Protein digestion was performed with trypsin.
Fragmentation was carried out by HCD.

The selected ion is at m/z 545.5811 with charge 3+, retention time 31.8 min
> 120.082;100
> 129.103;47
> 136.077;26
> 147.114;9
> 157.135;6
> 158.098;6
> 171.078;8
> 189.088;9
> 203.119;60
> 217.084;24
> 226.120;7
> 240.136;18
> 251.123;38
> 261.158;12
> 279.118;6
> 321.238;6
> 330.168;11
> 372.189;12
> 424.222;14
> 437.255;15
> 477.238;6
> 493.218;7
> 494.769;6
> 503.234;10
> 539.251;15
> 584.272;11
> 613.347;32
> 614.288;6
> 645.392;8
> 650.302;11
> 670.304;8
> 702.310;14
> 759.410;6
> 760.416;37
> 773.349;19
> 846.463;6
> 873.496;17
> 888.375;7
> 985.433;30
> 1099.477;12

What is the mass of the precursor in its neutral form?
The expression (m/z − 1.00728) × 3 evaluates to 1633.721 Da.

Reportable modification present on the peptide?
No modifications to list.

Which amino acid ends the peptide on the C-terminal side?
Lysine [K].

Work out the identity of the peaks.
147.114 y1
261.158 y2
424.222 y3
539.251 y4
702.310 y5
773.349 y6
888.375 y7
985.433 y8
493.218 y8(2+)
1099.477 y9
614.288 y10(2+)
279.118 b2
650.302 b5
129.103 y1-18
670.304 y11-17(2+)
251.123 a2
372.189 internal-EKN
503.234 internal-MEKN
120.082 immonium F
136.077 immonium Y

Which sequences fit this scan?
FMEKNPDAYDYNK
Estimated confidence: 99%